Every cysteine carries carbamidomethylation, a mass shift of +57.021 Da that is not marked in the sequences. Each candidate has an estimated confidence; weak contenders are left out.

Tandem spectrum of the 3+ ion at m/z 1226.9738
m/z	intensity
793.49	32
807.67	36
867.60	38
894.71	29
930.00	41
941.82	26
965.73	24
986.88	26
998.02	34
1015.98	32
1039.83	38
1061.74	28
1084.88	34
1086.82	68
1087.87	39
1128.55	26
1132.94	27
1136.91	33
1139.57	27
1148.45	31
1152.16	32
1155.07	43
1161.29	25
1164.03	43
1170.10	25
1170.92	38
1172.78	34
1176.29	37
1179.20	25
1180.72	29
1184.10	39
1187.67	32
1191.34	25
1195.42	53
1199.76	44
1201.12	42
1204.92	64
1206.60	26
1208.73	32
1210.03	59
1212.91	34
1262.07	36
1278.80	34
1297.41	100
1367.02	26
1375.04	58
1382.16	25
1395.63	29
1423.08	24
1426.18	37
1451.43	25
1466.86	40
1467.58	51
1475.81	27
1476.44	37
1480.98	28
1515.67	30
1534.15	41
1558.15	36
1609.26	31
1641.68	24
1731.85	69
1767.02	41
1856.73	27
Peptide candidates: none found

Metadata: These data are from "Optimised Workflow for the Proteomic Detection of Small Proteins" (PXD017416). Organism(s): Bacillus subtilis subsp. subtilis str. 168. Recorded for this sample: strain: 168 trp+; material: cells (intracellular proteins); extract: Lys-C digest; method: LTQ Orbitrap Elite, CID. The fragmentation method was CID. Expect fragment mass errors of up to 0.5 m/z.